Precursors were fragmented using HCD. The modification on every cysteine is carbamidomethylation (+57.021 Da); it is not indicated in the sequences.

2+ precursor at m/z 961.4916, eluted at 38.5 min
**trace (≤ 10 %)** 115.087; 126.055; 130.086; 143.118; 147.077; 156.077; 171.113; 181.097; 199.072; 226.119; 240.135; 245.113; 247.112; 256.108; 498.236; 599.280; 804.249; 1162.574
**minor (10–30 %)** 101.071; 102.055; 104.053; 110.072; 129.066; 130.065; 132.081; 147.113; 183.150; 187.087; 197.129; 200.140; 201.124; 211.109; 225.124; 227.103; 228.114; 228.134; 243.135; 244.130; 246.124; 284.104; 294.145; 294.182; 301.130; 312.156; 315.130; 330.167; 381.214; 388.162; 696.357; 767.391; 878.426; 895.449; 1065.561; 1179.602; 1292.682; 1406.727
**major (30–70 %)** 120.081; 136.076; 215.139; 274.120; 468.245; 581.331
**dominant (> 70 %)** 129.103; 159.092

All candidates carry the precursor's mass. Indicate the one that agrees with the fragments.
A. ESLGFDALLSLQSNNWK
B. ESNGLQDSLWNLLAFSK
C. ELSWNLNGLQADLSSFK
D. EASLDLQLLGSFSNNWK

Choice C (ELSWNLNGLQADLSSFK).

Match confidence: 0.99
Ions assigned:
147.113	y1
294.182	y2
381.214	y3
468.245	y4
581.331	y5
696.357	y6
767.391	y7
895.449	y8
1065.561	y10
1179.602	y11
1292.682	y12
1406.727	y13
243.135	b2
330.167	b3
129.103	y1-H2O
130.086	y1-NH3
878.426	y8-NH3
1162.574	y11-NH3
225.124	b2-H2O
312.156	b3-H2O
498.236	b4-H2O
102.055	a1
215.139	a2
143.118	int(GL-CO)
171.113	int(GL)
200.140	int(NL-CO)
201.124	int(LS)
228.134	int(NL)
246.124	int(SW-CO)
256.108	int(SW-H2O)
274.120	int(SW)
301.130	int(WN)
315.130	int(QAD)
388.162	int(SWN)
101.071	imm Q
120.081	imm F
159.092	imm W